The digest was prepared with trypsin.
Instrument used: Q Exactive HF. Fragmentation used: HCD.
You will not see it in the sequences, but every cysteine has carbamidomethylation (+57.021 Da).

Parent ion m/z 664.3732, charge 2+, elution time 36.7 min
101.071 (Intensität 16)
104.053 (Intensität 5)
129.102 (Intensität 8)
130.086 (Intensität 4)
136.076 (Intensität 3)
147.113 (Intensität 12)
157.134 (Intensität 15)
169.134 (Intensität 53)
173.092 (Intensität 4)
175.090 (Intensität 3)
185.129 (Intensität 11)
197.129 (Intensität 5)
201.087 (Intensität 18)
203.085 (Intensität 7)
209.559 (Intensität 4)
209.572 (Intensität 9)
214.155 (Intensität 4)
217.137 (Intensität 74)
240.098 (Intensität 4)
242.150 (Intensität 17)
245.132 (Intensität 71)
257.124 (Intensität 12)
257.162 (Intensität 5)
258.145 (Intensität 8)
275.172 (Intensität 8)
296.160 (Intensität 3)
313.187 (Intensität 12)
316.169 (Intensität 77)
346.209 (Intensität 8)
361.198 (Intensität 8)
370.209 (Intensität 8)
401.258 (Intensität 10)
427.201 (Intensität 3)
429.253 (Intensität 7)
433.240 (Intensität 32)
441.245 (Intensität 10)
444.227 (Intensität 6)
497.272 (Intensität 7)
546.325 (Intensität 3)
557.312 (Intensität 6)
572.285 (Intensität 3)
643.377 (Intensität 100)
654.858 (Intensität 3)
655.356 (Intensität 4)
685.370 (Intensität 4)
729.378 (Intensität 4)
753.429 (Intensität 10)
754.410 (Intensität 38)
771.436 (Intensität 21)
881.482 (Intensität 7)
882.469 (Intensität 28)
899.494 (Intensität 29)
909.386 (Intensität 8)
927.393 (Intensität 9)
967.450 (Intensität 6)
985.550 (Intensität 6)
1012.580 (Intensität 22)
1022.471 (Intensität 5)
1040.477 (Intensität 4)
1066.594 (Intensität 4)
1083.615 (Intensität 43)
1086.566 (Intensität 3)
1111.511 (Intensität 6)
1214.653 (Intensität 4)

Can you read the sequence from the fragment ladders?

A neutral mass of 1326.732 Da follows from the precursor at m/z 664.3732 with charge 2+.

Start at 19.018 (water plus a proton) and follow the y series from the C-terminus:
y1 147.113: +128.095 = K
y2 275.172: +128.059 = Q
y3 346.209: +71.037 = A
y4 433.240: +87.031 = S
y5 546.325: +113.085 = L/I
y6 643.377: +97.052 = P
y7 771.436: +128.059 = Q
y8 899.494: +128.058 = Q
y9 1012.580: +113.086 = L/I
y10 1083.615: +71.035 = A
y11 1214.653: +131.038 = M
Interval from the last y ion to the full peptide (MH+): 113.09 = L/I

b series | from N-terminus | start H+ (1.007):
b2 245.132: +244.125 = perhaps F + P, or L/I + M (order unknown)
b3 316.169: +71.037 = A
b4 429.253: +113.084 = L/I
b5 557.312: +128.059 = Q
b6 685.370: +128.058 = Q

Sequence matched: LMALQQPISAQK (theoretical mass 1326.733 Da). Caveat: nothing in these steps tells L from I.

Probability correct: 0.99
Explained peaks:
147.11	y1 +K
275.17	y2 +Q
346.21	y3 +A
433.24	y4 +S
546.33	y5 +I
643.38	y6 +P
771.44	y7 +Q
899.49	y8 +Q
1012.58	y9 +L
1083.62	y10 +A
1214.65	y11 +M
245.13	b2 +LM
316.17	b3 +A
429.25	b4 +L
557.31	b5 +Q
685.37	b6 +Q
129.10	y1-H2O
130.09	y1-NH3
257.16	y2-H2O
258.15	y2-NH3
313.19	y6-H2O^2
753.43	y7-H2O
754.41	y7-NH3
881.48	y8-H2O
882.47	y8-NH3
441.25	y8-H2O^2
1066.59	y10-NH3
217.14	a2
401.26	a4
157.13	internal AL-CO
175.09	internal MA-CO
185.13	internal AL
203.09	internal MA
214.16	internal LQ-CO
242.15	internal LQ
257.12	internal QQ
370.21	internal LQQ
444.23	internal MALQ
497.27	internal PISAQ
101.07	imm Q
104.05	imm M